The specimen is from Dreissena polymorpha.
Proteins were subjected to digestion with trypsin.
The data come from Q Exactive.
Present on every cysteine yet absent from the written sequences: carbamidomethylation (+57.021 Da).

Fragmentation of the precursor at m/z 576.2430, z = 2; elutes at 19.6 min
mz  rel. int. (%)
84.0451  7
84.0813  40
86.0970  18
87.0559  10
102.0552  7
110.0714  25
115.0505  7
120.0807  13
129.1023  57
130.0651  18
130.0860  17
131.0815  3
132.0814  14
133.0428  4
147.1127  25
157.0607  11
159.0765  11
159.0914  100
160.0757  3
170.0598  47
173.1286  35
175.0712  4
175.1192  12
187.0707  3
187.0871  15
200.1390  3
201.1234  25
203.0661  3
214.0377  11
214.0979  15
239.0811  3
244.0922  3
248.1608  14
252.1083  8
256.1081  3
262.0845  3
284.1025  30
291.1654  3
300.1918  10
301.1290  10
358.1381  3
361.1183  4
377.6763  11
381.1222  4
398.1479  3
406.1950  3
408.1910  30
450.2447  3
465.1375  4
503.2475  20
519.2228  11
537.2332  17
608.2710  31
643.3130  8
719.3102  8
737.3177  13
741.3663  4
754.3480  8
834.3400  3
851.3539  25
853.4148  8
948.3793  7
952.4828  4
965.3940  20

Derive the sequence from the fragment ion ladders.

The precursor ion (m/z 576.2430, charge 2+) has a neutral mass of 1150.471 Da.

y series, read from the C-terminus, starting from water plus a proton (19.018):
y1 147.1127: +128.0949 = K
y2 248.1608: +101.0481 = T
y3 408.1910: +160.0302 = C(+57.02)
y4 537.2332: +129.0422 = E
y5 608.2710: +71.0378 = A
y6 737.3177: +129.0467 = E
y7 851.3539: +114.0362 = N
y8 965.3940: +114.0401 = N
Mass difference, last y ion to MH+: 186.08 = W

matched_peptide = WNNEAECTK; calculated_mass = 1150.471 Da.

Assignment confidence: very strong, 99%
Peak labels:
84.0451: imm E-H2O
84.0813: imm K-NH3
87.0559: imm N
102.0552: imm E
129.1023: y1-H2O
130.0860: y1-NH3
133.0428: imm C(cam)
147.1127: y1
159.0914: imm W
244.0922: int(NE)
248.1608: y2
262.0845: int(CT)
284.1025: b2-NH3
301.1290: b2
358.1381: int(NNE)
361.1183: int(AEC)
398.1479: b3-NH3
408.1910: y3
519.2228: y4-H2O
537.2332: y4
608.2710: y5
737.3177: y6
851.3539: y7
948.3793: y8-NH3
965.3940: y8
Probably mixed in: SIVVHNPDGSK, charge 2, m/z 576.80; its peaks: b2 201.1234, y3 291.1654, b3 300.1918, y4 406.1950, y5 503.2475, y7 754.3480, y8 853.4148, y9 952.4828